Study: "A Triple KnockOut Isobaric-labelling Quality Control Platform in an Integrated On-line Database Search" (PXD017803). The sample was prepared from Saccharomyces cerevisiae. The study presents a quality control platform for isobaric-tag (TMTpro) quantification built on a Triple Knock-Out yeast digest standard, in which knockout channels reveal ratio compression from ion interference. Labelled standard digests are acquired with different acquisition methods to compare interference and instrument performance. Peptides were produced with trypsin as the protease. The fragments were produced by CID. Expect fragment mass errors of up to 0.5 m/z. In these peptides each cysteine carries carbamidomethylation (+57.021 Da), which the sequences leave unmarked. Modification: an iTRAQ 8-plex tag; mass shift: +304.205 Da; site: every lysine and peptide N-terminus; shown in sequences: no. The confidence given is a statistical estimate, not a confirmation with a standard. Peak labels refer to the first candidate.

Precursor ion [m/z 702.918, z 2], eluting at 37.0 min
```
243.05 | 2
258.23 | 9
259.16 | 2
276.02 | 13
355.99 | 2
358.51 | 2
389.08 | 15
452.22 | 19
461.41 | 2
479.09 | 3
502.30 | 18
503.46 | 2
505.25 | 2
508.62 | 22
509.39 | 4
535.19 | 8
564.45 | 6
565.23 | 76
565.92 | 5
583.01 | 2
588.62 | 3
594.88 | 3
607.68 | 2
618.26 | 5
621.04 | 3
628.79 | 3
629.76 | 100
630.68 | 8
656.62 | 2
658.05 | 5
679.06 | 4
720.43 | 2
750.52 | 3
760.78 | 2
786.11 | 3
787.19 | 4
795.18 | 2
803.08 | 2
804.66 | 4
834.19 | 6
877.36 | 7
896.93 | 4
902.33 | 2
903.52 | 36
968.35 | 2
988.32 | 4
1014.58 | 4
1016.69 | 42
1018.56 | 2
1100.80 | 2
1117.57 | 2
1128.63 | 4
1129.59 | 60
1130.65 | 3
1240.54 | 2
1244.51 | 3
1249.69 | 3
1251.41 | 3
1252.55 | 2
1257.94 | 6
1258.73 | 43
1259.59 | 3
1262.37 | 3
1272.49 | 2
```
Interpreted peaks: 258.23 (y2-H2O) | 276.02 (y2) | 389.08 (y3) | 502.30 (y4) | 503.46 (y4+i) | 505.25 (b2) | 618.26 (b3) | 903.52 (b6) | 1016.69 (b7) | 1129.59 (b8) | 1130.65 (b8+i) | 1258.73 (b9) | 1259.59 (b9+i)
Rank 1: TVIGEVLLEQ (99%)
Monoisotopic mass: 1403.8179 Da | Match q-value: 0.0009 | Species: Saccharomyces cerevisiae | Residues the ladder does not order: T1-V2, G4-V6